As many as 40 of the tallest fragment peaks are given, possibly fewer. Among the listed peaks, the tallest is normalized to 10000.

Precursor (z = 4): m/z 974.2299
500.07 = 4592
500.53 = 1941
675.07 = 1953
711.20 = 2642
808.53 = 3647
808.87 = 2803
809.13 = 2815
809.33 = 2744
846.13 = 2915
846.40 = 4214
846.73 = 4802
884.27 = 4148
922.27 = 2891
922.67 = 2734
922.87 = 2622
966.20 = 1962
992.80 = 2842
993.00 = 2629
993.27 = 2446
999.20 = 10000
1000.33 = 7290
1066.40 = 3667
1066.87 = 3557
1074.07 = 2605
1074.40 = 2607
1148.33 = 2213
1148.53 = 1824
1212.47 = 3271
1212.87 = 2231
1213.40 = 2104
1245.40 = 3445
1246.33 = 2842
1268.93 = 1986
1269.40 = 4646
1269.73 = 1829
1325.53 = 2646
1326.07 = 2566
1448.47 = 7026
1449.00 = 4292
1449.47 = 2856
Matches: unassigned
Neutral mass: 3892.890 Da

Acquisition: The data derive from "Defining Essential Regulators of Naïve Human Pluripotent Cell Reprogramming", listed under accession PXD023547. organism=Homo sapiens. Experimental condition: material: pluripotent stem cell chromatin; extract: anti-PCGF3+5 chromatin immunoprecipitation (RIME). Digestion of the proteins employed trypsin. Instrument: Orbitrap Fusion Lumos (fragmentation by CID). The fragment scans are low resolution (about ±0.5 m/z).